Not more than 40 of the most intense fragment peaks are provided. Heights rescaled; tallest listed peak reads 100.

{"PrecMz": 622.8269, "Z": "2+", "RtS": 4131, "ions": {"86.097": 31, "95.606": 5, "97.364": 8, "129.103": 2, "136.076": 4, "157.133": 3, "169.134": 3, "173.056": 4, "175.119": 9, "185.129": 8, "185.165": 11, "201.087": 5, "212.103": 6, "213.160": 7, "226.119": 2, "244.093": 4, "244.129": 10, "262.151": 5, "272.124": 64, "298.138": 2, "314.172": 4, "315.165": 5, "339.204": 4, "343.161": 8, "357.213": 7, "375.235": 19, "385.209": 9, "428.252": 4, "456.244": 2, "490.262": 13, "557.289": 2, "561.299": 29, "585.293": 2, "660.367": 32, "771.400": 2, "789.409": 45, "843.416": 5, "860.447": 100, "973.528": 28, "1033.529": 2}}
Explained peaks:
| m/z | ion |
|---|---|
| 175.12 | y1+ +R |
| 262.15 | y2+ +S |
| 375.24 | y3+ +L |
| 490.26 | y4+ +D |
| 561.30 | y5+ +A |
| 660.37 | y6+ +V |
| 789.41 | y7+ +E |
| 860.45 | y8+ +A |
| 973.53 | y9+ +I |
| 173.06 | b2+ +GD |
| 272.12 | b3+ +V |
| 385.21 | b4+ +I |
| 456.24 | b5+ +A |
| 585.29 | b6+ +E |
| 771.40 | y7-H2O+ |
| 843.42 | y8-NH3+ |
| 244.13 | a3+ |
| 357.21 | a4+ |
| 428.25 | a5+ |
| 557.29 | a6+ |
| 157.13 | internal IA-CO |
| 185.13 | internal IA |
| 185.17 | internal VI-CO |
| 201.09 | internal AE |
| 213.16 | internal VI |
| 314.17 | internal IAE |
| 86.10 | imm L/I |
Best candidate: GDVIAEVADLSR
Estimated confidence: 99%
Modified residues: none | Monoisotopic mass: 1243.6408 Da | Intensity explained: 89% | From protein: Succinate semialdehyde dehydrogenase (Pden_2257, A1B4A5) | Precursor neutral mass: 1243.639 Da | Stretches of unproven order: G1-D2

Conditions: Source species: Paracoccus denitrificans SD1. Sample conditions: material: cells. Cleavage enzyme: trypsin. Instrument: Orbitrap Exploris 480, HCD.